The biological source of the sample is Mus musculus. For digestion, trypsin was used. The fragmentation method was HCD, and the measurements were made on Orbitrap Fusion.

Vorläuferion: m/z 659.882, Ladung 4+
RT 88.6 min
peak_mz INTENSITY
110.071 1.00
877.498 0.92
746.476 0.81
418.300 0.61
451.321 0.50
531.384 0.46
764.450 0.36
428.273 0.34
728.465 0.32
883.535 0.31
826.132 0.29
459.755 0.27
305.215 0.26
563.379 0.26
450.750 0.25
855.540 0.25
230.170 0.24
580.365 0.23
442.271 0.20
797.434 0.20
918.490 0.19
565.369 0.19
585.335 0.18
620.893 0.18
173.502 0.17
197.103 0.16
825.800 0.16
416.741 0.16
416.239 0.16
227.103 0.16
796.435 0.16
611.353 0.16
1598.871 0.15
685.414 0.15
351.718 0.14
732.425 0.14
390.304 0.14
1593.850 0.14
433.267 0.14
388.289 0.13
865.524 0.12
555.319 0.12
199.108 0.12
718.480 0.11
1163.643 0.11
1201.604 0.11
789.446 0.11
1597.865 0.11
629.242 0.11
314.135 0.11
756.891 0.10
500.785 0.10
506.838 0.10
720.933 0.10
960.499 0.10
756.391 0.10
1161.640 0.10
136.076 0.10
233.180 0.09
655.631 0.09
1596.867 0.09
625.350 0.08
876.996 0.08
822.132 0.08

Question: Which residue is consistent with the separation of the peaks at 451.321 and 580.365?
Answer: The spacing of 129.044 matches glutamate (E), whose residue mass is 129.043.

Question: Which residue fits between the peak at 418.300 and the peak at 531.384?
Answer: The gap comes to 113.084. The residue that fits is leucine or isoleucine (L/I), residue mass 113.084.

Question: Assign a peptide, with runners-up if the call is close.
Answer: {"[TMTpro]-LIQSHPESAEDLK[TMTpro]EK[TMTpro]": 0.99}

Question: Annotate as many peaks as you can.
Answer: 110.071 is Imm-H; 877.498 is y(10)²⁺; 746.476 is b(4); 418.300 is b(1); 451.321 is y(1); 531.384 is b(2); 764.450 is y(8)²⁺; 728.465 is b(4)-H2O; 883.535 is b(5); 305.215 is intact tag; 563.379 is y(4)²⁺; 855.540 is a(5); 580.365 is y(2); 442.271 is b(5)²⁺; 585.335 is y(10)³⁺; 620.893 is y(5)²⁺; 227.103 is internal PE; 685.414 is y(6)²⁺; 390.304 is a(1); 433.267 is b(5)-H2O²⁺; 865.524 is b(5)-H2O; 555.319 is b(7)²⁺; 199.108 is internal PE-CO; 718.480 is a(4); 629.242 is internal PESAED; 314.135 is internal PES; 756.891 is b(11)²⁺ isotope; 506.838 is y(3)²⁺; 720.933 is y(7)²⁺; 756.391 is b(11)²⁺; 655.631 is precursor-NH3⁴⁺; 625.350 is b(9)-H2O²⁺